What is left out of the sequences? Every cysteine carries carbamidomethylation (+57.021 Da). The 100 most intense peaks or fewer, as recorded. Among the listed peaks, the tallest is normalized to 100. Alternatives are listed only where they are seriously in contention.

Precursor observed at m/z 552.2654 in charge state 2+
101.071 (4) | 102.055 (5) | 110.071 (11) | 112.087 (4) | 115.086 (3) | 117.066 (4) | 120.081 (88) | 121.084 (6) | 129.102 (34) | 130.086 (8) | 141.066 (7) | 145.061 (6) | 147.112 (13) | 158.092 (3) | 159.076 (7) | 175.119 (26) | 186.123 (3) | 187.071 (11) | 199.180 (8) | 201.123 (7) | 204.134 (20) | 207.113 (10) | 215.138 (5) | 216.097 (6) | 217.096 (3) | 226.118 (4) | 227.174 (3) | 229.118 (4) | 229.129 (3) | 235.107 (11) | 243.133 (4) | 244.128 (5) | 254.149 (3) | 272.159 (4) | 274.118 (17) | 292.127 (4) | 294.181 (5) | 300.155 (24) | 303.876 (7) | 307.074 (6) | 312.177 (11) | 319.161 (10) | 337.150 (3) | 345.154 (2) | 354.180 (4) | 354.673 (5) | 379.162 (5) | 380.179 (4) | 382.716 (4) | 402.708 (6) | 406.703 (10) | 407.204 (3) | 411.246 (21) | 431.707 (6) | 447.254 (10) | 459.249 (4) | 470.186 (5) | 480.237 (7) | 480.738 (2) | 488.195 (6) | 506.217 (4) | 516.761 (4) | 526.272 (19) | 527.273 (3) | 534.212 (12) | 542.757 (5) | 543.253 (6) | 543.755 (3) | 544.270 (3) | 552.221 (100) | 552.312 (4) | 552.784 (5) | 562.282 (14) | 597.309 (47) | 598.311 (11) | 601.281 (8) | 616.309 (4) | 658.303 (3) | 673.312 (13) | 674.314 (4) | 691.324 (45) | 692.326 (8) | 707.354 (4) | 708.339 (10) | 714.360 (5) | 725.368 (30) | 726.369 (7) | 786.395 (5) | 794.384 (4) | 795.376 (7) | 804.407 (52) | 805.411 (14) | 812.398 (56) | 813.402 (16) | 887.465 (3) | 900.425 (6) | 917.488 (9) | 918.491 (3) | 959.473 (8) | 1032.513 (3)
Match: GSFSQADVHR
Reliability: confident
Modified residues: none; Theoretical neutral mass: 1102.5156 Da; Precursor mass error: +0.6 ppm; Protein match: Transcription factor p65 (RELA, Q04206); Protein positions: 237-246; Taxon: Homo sapiens
Annotation: 101.071: imm(Q); 110.071: imm(H); 112.087: imm(R-NH3); 117.066: a2; 120.081: imm(F); 121.084: imm(F) iso1; 145.061: b2; 158.092: y1-NH3; 159.076: int. AD-CO; 175.119: y1; 187.071: int. AD; 207.113: int. SF-CO; 216.097: int. SQ; 217.096: int. SF-H2O; 235.107: int. SF; 274.118: b3-H2O; 292.127: b3; 312.177: y2; 354.180: y6-H2O^2; 354.673: y6-NH3^2; 379.162: b4; 406.703: y7^2; 407.204: y7^2 iso1; 411.246: y3; 480.237: y8^2; 480.738: y8^2 iso1; 526.272: y4; 527.273: y4 iso1; 543.253: parent-H2O^2; 543.755: parent-H2O^2 iso1; 597.309: y5; 598.311: y5 iso1; 707.354: y6-H2O; 708.339: y6-NH3; 725.368: y6; 726.369: y6 iso1; 794.384: y7-H2O; 795.376: y7-NH3; 812.398: y7; 813.402: y7 iso1; 959.473: y8

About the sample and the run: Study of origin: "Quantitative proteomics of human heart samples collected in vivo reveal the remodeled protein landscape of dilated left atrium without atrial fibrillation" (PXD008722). The biological source of the sample is Homo sapiens. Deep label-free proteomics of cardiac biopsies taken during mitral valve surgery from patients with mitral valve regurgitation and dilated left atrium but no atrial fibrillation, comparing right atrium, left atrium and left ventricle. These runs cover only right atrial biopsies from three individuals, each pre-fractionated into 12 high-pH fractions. Experimental condition: material: right atrium biopsy; clinical group: mitral valve regurgitation; fraction: 4. enzyme=trypsin. Acquired on Q Exactive with HCD.